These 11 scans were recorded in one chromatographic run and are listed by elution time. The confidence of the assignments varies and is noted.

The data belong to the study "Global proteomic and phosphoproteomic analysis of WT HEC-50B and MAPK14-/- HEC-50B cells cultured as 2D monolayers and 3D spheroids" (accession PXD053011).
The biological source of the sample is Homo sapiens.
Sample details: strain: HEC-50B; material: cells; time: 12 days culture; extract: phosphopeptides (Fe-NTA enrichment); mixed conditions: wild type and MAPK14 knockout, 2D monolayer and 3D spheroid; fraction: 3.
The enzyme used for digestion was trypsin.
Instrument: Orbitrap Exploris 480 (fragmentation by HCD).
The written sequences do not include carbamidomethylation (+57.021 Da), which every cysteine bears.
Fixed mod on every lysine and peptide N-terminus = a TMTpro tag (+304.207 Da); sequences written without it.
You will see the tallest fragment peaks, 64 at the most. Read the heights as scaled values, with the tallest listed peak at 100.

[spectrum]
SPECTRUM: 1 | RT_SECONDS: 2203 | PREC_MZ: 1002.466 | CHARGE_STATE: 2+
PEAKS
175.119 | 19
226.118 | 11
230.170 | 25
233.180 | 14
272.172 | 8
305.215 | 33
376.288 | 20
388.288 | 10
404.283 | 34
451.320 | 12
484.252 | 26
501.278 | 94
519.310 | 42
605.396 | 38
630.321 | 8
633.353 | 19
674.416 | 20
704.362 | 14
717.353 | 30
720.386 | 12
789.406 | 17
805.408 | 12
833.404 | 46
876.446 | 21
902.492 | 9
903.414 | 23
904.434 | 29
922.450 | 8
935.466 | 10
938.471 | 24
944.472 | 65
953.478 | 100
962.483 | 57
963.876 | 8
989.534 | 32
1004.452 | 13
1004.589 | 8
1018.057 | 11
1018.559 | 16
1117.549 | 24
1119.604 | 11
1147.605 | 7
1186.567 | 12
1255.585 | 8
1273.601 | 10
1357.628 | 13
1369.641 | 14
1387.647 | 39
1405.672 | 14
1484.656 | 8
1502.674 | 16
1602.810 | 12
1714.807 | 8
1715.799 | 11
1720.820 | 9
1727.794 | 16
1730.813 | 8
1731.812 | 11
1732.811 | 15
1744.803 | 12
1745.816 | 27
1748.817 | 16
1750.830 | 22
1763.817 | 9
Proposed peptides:
1) VDNSS[Phospho]LTGESEPQTR	firm, 98%
Explained intensity: 45%
Peak annotations:
175.119,y1
501.278,y4
630.321,y5
717.353,y6
903.414,y8
1117.549,y10
404.283,b1
519.310,b2
633.353,b3
720.386,b4
484.252,y4-NH3
1186.567,y11-H3PO4
1273.601,y12-H3PO4
1387.647,y13-H3PO4
1502.674,y14-H3PO4
789.406,b5-H3PO4
902.492,b6-H3PO4
1405.672,b11-H3PO4
376.288,a1
953.478,precursor-H3PO4²⁺
226.118,internal-PQ
305.215,cleaved tag

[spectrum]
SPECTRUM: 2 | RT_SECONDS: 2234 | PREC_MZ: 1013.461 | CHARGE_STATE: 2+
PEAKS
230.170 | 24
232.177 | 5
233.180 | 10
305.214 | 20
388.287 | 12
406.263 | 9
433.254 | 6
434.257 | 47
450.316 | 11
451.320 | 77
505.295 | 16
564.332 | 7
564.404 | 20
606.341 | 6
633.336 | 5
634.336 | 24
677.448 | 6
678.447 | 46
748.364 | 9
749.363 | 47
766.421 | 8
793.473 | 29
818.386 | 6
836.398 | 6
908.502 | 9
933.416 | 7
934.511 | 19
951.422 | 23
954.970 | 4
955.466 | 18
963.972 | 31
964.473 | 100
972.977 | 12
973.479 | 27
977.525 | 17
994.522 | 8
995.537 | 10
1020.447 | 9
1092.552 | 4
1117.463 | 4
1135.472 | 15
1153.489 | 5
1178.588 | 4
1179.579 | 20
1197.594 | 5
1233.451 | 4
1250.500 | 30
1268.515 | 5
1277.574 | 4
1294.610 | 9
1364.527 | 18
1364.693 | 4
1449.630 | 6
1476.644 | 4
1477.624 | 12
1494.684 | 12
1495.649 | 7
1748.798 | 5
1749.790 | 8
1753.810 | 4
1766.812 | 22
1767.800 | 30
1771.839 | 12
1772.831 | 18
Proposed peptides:
1) EAEDSDS[Phospho]DDNIK	firm, 99%
Explained intensity: 61%
Peak annotations:
451.320,y1
564.404,y2
678.447,y3
793.473,y4
908.502,y5
434.257,b1
505.295,b2
634.336,b3
749.363,b4
836.398,b5
951.422,b6
1233.451,b8
977.525,y6-H3PO4
1092.552,y7-H3PO4
1179.579,y8-H3PO4
1294.610,y9-H3PO4
1494.684,y11-H3PO4
818.386,b5-H2O
933.416,b6-H2O
1020.447,b7-H3PO4
1135.472,b8-H3PO4
1250.500,b9-H3PO4
1477.624,b11-H3PO4
406.263,a1
606.341,a3
964.473,precursor-H3PO4²⁺
305.214,cleaved tag

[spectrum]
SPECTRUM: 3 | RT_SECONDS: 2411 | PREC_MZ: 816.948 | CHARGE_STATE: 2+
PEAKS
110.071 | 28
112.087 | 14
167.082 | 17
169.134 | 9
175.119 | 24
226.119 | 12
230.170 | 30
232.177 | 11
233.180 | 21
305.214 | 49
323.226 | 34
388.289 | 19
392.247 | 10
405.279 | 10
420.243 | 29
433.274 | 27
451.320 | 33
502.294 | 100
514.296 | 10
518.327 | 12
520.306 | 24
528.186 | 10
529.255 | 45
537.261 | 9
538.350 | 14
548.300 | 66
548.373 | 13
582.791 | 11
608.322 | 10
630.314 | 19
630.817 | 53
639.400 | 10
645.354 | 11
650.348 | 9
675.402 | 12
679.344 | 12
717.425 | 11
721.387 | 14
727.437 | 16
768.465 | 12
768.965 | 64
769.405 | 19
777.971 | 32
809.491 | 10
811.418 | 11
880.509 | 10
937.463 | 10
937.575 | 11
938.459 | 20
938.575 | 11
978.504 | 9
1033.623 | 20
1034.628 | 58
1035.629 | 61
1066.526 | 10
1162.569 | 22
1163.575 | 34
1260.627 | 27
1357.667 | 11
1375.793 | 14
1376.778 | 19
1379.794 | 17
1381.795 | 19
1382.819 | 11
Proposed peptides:
1) QS[Phospho]PPISTSK	good, 90%
2) QSPPIS[Phospho]TSK	speculative, 5%
These differ only in where the modification sits.
Explained intensity: 19%
Peak annotations, assuming the first:
451.320,y1
538.350,y2
639.400,y3
1033.623,y7
433.274,b1
502.294,b2-H3PO4
809.491,b5-H3PO4
405.279,a1
305.214,cleaved tag

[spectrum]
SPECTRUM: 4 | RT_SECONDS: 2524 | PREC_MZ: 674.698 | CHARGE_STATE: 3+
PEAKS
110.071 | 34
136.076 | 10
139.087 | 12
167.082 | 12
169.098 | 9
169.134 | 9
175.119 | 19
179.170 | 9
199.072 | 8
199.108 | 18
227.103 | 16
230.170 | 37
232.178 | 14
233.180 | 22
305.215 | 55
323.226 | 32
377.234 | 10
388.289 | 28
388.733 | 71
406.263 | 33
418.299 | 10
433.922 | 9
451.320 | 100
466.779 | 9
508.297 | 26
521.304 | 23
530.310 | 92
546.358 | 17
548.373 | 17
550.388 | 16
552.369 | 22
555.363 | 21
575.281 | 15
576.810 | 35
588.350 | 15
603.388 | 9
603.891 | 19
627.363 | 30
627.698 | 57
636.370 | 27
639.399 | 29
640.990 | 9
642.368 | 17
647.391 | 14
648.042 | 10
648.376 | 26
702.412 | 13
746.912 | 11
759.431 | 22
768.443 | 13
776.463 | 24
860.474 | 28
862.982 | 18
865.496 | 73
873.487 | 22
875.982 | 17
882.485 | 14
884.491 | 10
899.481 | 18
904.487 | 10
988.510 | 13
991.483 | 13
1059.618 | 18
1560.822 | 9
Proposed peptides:
1) SRLDVTT[Phospho]PESTK	fair, 75%
2) SRLDVT[Phospho]TPESTK	speculative, 25%
These differ only in where the modification sits.
Peak annotations, assuming the first:
451.320,y1
552.369,y2
639.399,y3
768.443,y4
865.496,y5
776.463,b4
388.733,b4²⁺
759.431,b4-NH3
1059.618,b7-H3PO4
530.310,b7-H3PO4²⁺
305.215,cleaved tag

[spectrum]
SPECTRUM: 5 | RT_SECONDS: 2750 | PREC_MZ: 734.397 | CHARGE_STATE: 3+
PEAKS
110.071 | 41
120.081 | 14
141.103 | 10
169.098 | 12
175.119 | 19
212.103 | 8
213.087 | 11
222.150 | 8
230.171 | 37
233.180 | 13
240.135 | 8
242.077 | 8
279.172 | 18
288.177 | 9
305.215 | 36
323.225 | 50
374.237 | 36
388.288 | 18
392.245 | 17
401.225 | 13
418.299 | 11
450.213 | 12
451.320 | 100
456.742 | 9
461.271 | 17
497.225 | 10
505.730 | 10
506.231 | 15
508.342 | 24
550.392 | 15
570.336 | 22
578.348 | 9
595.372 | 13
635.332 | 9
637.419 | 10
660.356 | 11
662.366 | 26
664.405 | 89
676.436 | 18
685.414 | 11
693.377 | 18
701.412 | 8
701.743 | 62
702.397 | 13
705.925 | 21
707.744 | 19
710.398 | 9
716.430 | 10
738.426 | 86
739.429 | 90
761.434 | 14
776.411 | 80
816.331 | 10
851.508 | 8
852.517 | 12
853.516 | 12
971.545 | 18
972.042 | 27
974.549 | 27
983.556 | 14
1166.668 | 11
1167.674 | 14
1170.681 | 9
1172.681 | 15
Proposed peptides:
1) SSVDT[Phospho]PPRLSTPQK	good, 90%
Explained intensity: 33%
Peak annotations:
451.320,y1
676.436,y3
664.405,y9²⁺
392.245,b1
578.348,b3
693.377,b4
705.925,y10-H3PO4²⁺
461.271,b2-H2O
776.411,b5-H3PO4
701.743,precursor-H3PO4³⁺
305.215,cleaved tag

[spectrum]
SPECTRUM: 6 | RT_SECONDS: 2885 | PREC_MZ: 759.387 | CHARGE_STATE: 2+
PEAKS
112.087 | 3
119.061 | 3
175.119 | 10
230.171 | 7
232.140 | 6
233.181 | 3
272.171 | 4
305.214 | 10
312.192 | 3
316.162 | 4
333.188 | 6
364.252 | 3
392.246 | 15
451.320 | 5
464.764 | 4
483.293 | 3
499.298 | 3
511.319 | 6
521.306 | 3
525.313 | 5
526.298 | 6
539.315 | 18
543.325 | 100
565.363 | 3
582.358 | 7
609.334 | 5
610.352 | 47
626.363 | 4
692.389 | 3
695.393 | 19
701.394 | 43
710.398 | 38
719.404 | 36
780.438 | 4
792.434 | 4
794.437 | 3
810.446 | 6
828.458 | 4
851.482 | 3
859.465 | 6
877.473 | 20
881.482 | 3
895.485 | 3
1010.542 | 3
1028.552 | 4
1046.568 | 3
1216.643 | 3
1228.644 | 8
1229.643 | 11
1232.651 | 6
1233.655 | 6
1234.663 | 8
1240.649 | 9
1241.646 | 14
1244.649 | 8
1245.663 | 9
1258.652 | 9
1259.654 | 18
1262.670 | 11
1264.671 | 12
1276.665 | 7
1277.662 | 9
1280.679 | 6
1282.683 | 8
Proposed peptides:
1) SFAPST[Phospho]PLTGR	firm, 99%
Explained intensity: 50%
Peak annotations:
175.119,y1
232.140,y2
333.188,y3
543.325,y5
392.246,b1
539.315,b2
610.352,b3
794.437,b5
316.162,y3-NH3
525.313,y5-H2O
526.298,y5-NH3
626.363,y6-H3PO4
810.446,y8-H3PO4
881.482,y9-H3PO4
1028.552,y10-H3PO4
521.306,b2-H2O
877.473,b6-H3PO4
364.252,a1
511.319,a2
582.358,a3
710.398,precursor-H3PO4²⁺
312.192,internal-PLT
112.087,Imm-R-NH3
305.214,cleaved tag

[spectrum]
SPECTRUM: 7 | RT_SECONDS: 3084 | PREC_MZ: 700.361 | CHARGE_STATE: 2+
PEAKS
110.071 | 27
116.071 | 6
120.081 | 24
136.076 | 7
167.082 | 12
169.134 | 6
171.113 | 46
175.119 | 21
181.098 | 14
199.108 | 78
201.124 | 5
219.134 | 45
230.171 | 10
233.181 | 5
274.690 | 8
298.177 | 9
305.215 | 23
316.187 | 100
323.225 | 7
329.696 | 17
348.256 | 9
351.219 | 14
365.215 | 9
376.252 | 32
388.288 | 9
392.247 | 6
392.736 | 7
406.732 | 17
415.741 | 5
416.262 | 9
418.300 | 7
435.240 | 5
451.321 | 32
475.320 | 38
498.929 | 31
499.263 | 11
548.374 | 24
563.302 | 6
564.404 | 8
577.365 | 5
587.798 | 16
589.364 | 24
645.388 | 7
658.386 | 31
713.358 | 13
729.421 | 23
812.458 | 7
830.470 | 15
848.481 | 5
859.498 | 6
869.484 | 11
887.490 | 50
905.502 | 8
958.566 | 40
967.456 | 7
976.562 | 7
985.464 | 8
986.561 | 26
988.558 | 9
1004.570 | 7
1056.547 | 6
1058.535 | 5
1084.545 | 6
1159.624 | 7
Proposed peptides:
1) AVNS[Phospho]ATGVPTV	firm, 99%
Explained intensity: 42%
Peak annotations:
219.134,y2
316.187,y3
376.252,b1
475.320,b2
589.364,b3
985.464,b7
1084.545,b8
201.124,y2-H2O
298.177,y3-H2O
658.386,b4-H3PO4
729.421,b5-H3PO4
830.470,b6-H3PO4
887.490,b7-H3PO4
967.456,b7-H2O
986.561,b8-H3PO4
348.256,a1
1056.547,a8
305.215,cleaved tag

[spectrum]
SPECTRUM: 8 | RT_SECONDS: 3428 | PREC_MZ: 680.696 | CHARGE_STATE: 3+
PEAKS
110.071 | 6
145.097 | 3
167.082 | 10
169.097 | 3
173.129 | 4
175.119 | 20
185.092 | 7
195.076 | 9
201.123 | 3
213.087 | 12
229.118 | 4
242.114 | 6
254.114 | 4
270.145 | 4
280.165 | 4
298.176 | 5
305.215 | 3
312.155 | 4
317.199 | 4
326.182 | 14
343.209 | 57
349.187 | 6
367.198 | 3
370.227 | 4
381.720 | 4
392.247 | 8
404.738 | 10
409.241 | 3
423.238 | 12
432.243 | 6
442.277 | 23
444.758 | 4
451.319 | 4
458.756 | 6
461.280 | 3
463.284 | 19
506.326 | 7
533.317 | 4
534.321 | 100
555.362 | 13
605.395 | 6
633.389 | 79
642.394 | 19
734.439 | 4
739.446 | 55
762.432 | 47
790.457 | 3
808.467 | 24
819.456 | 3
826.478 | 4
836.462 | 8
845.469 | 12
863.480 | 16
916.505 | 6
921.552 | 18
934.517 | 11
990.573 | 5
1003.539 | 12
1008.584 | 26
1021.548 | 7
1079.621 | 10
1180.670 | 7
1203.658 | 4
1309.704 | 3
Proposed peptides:
1) SAAVETASLS[Phospho]PSLVPAR	firm, 99%
Explained intensity: 84%
Peak annotations:
175.119,y1
343.209,y3
442.277,y4
555.362,y5
642.394,y6
739.446,y7
370.227,y7²⁺
392.247,b1
463.284,b2
534.321,b3
633.389,b4
762.432,b5
863.480,b6
934.517,b7
1021.548,b8
326.182,y3-NH3
808.467,y8-H3PO4
404.738,y8-H3PO4²⁺
921.552,y9-H3PO4
461.280,y9-H3PO4²⁺
1008.584,y10-H3PO4
1079.621,y11-H3PO4
1180.670,y12-H3PO4
1309.704,y13-H3PO4
845.469,b6-H2O
916.505,b7-H2O
1003.539,b8-H2O
1203.658,b10-H3PO4
506.326,a3
605.395,a4
734.439,a5
167.082,internal-PS-H2O
169.097,internal-PA
173.129,internal-SL-CO
185.092,internal-PS
201.123,internal-SL
229.118,internal-VE
280.165,internal-PSL-H2O
298.176,internal-PSL
305.215,cleaved tag

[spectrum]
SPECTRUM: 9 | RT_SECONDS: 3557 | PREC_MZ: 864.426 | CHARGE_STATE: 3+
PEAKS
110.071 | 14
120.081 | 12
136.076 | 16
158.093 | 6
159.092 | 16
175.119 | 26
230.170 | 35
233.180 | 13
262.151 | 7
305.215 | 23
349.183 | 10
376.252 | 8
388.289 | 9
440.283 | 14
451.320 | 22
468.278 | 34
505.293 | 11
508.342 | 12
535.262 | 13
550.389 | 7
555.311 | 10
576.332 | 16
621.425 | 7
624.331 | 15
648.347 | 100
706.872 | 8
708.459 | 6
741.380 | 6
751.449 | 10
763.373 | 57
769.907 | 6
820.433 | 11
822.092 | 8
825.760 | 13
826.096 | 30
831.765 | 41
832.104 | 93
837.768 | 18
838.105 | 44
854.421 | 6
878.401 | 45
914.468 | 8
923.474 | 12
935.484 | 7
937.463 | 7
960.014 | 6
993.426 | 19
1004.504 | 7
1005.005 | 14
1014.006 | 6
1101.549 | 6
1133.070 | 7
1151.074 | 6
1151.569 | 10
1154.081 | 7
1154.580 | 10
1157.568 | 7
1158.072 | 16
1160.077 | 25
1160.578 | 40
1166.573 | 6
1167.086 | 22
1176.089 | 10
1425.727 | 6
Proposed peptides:
1) YSS[Phospho]TETLKDDDLWSSR	good, 95%
Explained intensity: 59%
Peak annotations:
175.119,y1
262.151,y2
349.183,y3
535.262,y4
648.347,y5
763.373,y6
878.401,y7
993.426,y8
1425.727,y9
769.907,y10²⁺
820.433,y11²⁺
935.484,y13²⁺
468.278,b1
555.311,b2
158.093,y1-NH3
624.331,b3-H3PO4
854.421,b5-H3PO4
923.474,b11-H3PO4²⁺
1160.077,b15-H3PO4²⁺
440.283,a1
831.765,precursor-H3PO4³⁺
136.076,Imm-Y
159.092,Imm-W
305.215,cleaved tag
832.104,precursor-H3PO4³⁺ isotope
1160.578,b15-H3PO4²⁺ isotope

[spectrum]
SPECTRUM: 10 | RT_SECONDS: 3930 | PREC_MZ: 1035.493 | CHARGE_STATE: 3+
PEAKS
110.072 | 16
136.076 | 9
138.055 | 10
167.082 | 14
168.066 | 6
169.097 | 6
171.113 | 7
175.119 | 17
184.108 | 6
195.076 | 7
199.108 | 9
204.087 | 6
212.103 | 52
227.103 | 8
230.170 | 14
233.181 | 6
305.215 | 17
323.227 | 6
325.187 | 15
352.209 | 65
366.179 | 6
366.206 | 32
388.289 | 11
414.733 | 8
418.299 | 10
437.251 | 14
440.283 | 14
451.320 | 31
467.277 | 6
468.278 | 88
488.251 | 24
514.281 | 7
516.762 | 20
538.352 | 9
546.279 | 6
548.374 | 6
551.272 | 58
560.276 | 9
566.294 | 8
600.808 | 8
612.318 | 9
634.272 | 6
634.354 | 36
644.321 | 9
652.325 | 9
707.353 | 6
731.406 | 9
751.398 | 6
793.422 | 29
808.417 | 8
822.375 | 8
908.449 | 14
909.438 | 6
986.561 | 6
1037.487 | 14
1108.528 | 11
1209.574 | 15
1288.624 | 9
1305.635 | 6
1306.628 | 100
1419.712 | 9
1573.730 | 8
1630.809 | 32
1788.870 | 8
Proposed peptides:
1) YPS[Phospho]PPM[Oxidation]GSVSAPNLPTAEDNLEYVR	firm, 99%
Explained intensity: 52%
Peak annotations:
175.119,y1
437.251,y3
566.294,y4
793.422,y6
908.449,y7
1037.487,y8
1108.528,y9
1209.574,y10
1306.628,y11
1419.712,y12
1630.809,y14
1788.870,y16
468.278,b1
1288.624,y11-H2O
634.354,b3-H3PO4
731.406,b4-H3PO4
440.283,a1
169.097,internal-AP
171.113,internal-PT-CO
184.108,internal-PN-CO
199.108,internal-PT
212.103,internal-PN
325.187,internal-PNL
136.076,Imm-Y
305.215,cleaved tag

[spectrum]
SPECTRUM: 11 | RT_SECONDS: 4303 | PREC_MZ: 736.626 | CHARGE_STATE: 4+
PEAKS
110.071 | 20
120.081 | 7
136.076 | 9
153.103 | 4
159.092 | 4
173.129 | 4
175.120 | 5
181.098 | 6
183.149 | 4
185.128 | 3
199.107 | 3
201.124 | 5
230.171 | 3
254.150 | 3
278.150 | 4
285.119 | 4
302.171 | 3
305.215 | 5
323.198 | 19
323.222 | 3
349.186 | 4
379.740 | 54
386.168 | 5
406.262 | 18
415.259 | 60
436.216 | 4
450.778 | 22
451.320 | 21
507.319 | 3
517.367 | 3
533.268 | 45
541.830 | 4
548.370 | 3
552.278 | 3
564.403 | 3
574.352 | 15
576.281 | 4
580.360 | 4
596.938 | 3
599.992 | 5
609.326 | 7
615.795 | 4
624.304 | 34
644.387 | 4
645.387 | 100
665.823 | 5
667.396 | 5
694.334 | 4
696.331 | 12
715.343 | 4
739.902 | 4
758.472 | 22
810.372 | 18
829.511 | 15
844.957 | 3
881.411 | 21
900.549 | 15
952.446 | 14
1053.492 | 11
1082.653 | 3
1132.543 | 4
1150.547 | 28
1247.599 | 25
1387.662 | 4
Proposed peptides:
1) TPAALAALSLTGSGT[Phospho]PPTAANYPSSSR	good, 90%
2) TPAALAALS[Phospho]LTGSGTPPTAANYPSSSR	speculative, 5%
These differ only in where the modification sits.
Explained intensity: 61%
Peak annotations, assuming the first:
175.120,y1
349.186,y3
436.216,y4
533.268,y5
696.331,y6
810.372,y7
881.411,y8
952.446,y9
1053.492,y10
1150.547,y11
1247.599,y12
624.304,y12²⁺
406.262,b1
574.352,b3
645.387,b4
758.472,b5
829.511,b6
900.549,b7
1132.543,y11-H2O
615.795,y12-NH3²⁺
665.823,y13-H3PO4²⁺
1387.662,y14-H3PO4
694.334,y14-H3PO4²⁺
1082.653,b9-H2O
173.129,internal-LS-CO
181.098,internal-PT-H2O
185.128,internal-AL
199.107,internal-PT
201.124,internal-LS
302.171,internal-SLT
552.278,internal-PPTAAN
136.076,Imm-Y
305.215,cleaved tag